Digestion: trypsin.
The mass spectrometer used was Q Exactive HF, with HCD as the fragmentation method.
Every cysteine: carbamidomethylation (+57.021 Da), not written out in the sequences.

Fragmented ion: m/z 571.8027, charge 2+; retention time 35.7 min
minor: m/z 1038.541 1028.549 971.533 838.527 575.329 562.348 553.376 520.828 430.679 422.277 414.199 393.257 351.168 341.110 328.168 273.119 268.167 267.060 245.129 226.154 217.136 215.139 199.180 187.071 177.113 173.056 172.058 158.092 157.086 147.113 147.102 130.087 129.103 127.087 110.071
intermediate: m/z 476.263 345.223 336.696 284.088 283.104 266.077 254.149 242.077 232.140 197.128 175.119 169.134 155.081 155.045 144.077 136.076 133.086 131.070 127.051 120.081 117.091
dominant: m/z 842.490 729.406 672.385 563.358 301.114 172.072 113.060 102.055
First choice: NGEIGPVMLGR (confidence 0.99)
Mods: none | Elemental formula: C48H83N15O15S | Theoretical neutral mass: 1141.5914 Da | Precursor mass error: -0.5 ppm | Share of listed intensity explained: 66% | Cleavages seen: 10 of 10 | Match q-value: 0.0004 | Residues the ladder does not order: none
Fragment annotation: 175.119 -> y1 +R; 232.140 -> y2 +G; 345.223 -> y3 +L; 476.263 -> y4 +M; 575.329 -> y5 +V; 672.385 -> y6 +P; 336.696 -> y6++; 729.406 -> y7 +G; 842.490 -> y8 +I; 971.533 -> y9 +E; 1028.549 -> y10 +G; 172.072 -> b2 +NG; 301.114 -> b3 +E; 414.199 -> b4 +I; 158.092 -> y1-NH3; 155.045 -> b2-NH3; 283.104 -> b3-H2O; 284.088 -> b3-NH3; 144.077 -> a2; 273.119 -> a3; 127.087 -> int GP-CO; 155.081 -> int GP; 169.134 -> int PV-CO; 187.071 -> int GE; 197.128 -> int PV; 217.136 -> int ML-CO; 245.129 -> int ML; 254.149 -> int GPV; 268.167 -> int IGP; 328.168 -> int PVM; 102.055 -> immonium E